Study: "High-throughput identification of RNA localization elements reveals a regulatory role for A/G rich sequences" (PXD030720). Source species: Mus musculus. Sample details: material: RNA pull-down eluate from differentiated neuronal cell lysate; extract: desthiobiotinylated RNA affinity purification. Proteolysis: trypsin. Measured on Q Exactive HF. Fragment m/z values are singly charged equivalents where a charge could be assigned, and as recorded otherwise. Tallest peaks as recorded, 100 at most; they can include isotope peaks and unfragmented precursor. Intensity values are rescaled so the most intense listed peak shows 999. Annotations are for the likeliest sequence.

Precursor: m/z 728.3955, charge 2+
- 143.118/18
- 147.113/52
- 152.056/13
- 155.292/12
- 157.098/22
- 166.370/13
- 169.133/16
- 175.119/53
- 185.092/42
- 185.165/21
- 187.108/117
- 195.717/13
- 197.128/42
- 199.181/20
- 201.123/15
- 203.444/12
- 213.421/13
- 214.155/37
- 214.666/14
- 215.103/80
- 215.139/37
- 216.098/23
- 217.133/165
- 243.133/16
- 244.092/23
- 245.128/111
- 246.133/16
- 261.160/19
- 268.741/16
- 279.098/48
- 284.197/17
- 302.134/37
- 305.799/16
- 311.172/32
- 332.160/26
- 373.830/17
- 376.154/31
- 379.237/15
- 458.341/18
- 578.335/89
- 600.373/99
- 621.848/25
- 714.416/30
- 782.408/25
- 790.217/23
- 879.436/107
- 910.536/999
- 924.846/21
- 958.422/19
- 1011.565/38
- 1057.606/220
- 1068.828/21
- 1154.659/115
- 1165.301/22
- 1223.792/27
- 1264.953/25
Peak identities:
| m/z | ion |
|---|---|
| 147.113 | y(1) +K |
| 600.373 | y(6) |
| 714.416 | y(7) +N |
| 910.536 | y(9) +PV |
| 1057.606 | y(10) +F |
| 1154.659 | y(11) +P |
| 215.103 | b(2) +DV |
| 302.134 | b(3) +S |
| 187.108 | a(2) |
| 157.098 | SP-CO internal |
| 169.133 | PV-CO internal |
| 185.092 | SP internal |
| 197.128 | PV internal |
| 201.123 | SI internal |
| 217.133 | PF-CO internal |
| 245.128 | PF internal |
| 311.172 | PVN internal |
| 332.160 | SPF internal |
| 246.133 | PF internal 13C |
Peptide call: DVSPFPVNPGSIVK - 99%
Modified residues: none; Precursor mass error: -0.3 ppm; Explained intensity: 70%; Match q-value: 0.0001; Source protein: Dedicator of cytokinesis protein 9 (Dock9, Q8BIK4); Location: 1193-1206; Organism: Mus musculus; Observed mass: 1454.776 Da; Stretches of unproven order: D1-V2, P6-V7, P9-V13